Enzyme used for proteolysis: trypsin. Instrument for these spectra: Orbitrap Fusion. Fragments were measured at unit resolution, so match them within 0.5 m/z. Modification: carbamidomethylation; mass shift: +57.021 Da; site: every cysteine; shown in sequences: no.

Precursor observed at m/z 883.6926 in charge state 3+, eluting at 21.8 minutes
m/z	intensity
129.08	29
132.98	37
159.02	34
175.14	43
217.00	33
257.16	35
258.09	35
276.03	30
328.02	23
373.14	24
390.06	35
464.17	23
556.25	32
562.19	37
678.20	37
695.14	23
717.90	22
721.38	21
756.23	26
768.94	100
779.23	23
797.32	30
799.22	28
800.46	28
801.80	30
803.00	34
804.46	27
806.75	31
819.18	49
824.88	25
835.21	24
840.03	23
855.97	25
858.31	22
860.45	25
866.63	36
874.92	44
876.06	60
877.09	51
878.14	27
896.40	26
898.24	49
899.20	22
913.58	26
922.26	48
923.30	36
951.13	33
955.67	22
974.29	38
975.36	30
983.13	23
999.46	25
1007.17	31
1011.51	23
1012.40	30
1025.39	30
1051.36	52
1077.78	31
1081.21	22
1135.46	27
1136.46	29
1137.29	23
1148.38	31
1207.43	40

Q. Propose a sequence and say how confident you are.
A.
1) CDNCSNFNTPQYHLTMSDASMR, firm, 99%

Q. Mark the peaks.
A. 132.98: a1, 175.14: y1, 276.03: b2, 373.14: b3-NH3, 390.06: b3, 464.17: y4, 768.94: y13^2+, 779.23: y7-H2O, 797.32: y7, 819.18: y14^2+, 876.06: b14^2+ or y15^2+, 898.24: y8 or b7, 1007.17: y17^2+, 1011.51: y9, 1012.40: b8, 1148.38: y10

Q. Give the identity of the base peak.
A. The signal at m/z 768.94 is annotated y13^2+: the last 13 residues (PQYHLTMSDASMR), charge 2+.

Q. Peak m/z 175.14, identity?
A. m/z 175.14 corresponds to y1, i.e. the last residue (R), charge 1+.

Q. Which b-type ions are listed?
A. b2, b3 and b8.

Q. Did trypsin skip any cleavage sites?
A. None were missed.